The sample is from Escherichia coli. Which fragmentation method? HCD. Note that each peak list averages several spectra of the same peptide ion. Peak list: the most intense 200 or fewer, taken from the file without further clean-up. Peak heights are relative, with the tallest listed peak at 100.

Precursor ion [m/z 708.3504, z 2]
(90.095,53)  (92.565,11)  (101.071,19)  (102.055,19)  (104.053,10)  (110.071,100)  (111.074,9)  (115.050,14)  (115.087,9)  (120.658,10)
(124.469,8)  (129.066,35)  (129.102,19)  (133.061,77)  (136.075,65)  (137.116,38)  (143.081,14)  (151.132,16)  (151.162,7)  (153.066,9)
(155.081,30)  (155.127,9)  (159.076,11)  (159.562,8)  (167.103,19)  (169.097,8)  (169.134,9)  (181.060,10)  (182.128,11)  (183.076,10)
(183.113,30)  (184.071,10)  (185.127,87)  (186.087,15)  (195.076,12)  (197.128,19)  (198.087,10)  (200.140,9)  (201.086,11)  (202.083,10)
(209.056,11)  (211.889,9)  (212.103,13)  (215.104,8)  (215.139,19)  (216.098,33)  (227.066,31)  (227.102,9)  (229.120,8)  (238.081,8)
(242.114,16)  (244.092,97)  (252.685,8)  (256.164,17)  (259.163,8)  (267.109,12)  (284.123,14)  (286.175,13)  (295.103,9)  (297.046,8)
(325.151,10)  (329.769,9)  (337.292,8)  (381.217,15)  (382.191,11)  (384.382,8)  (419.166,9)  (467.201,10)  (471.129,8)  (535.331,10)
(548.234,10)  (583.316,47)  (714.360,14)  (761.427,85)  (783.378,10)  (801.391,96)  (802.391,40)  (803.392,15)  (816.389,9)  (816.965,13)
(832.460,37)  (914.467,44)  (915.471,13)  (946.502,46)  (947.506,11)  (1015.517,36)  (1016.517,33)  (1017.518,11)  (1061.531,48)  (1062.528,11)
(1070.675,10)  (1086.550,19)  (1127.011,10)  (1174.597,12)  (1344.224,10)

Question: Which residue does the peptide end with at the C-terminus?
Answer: Arginine, symbol R.

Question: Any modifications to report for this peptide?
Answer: Yes, the peptide bears a heavy SILAC label on R16.

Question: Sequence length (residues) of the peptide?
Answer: Residues: 16.

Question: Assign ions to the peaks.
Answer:
ion	m/z
y1 +R[+10.0083]	185.127
y2 +A	256.164
y6	583.316
y7 +M	714.360
y8 +S	801.391
y9 +L	914.467
y10 +T	1015.517
y11 +A	1086.550
b2 +AG	129.066
b3 +G	186.087
y4-NH3	381.217
y8-H2O	783.378
a2	101.071
GGS-H2O internal	184.071
GSA-H2O internal	198.087
GGS internal	202.083
GSA internal	216.098
ATL internal	286.175
Imm-M	104.053
y8 iso1	802.391
y8 iso2	803.392
y9 iso1	915.471
y10 iso1	1016.517
y10 iso2	1017.518

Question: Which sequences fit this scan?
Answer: AGGGSATLSMGQAAAR[+10.0083], very high

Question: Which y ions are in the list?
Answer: y1, y2, y6, y7, y8, y9, y10 and y11.

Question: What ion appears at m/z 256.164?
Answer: The signal at m/z 256.164 is annotated y2: the last 2 residues (AR), charge 1+.

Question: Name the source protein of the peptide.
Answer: Malate dehydrogenase (mdh, P61889), residues 218 to 233.

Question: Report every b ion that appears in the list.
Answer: b2 and b3.